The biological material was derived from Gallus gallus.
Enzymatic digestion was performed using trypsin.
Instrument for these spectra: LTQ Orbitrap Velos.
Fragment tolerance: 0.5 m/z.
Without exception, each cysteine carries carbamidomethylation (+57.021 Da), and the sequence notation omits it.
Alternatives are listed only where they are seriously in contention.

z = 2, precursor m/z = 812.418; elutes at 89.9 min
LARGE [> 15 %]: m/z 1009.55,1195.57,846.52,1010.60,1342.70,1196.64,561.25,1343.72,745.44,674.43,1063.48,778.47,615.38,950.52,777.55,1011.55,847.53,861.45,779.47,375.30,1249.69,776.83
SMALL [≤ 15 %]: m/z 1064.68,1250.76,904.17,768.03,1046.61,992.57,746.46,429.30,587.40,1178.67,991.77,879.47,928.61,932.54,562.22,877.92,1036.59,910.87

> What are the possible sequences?
APIFWYTALWNNK - 0.99

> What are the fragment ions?
* 375.30 = y3
* 429.30 = b4
* 561.25 = y4
* 562.22 = y4 iso1
* 587.40 = a5
* 615.38 = b5
* 674.43 = y5
* 745.44 = y6
* 746.46 = y6 iso1
* 768.03 = y12-H2O^2
* 778.47 = b6
* 846.52 = y7
* 847.53 = y7 iso1
* 861.45 = b7-H2O
* 879.47 = b7
* 932.54 = b8-H2O
* 950.52 = b8
* 992.57 = y8-NH3
* 1009.55 = y8
* 1010.60 = y8 iso1
* 1063.48 = b9
* 1064.68 = b9 iso1
* 1178.67 = y9-NH3
* 1195.57 = y9
* 1196.64 = y9 iso1
* 1249.69 = b10
* 1250.76 = b10 iso1
* 1342.70 = y10
* 1343.72 = y10 iso1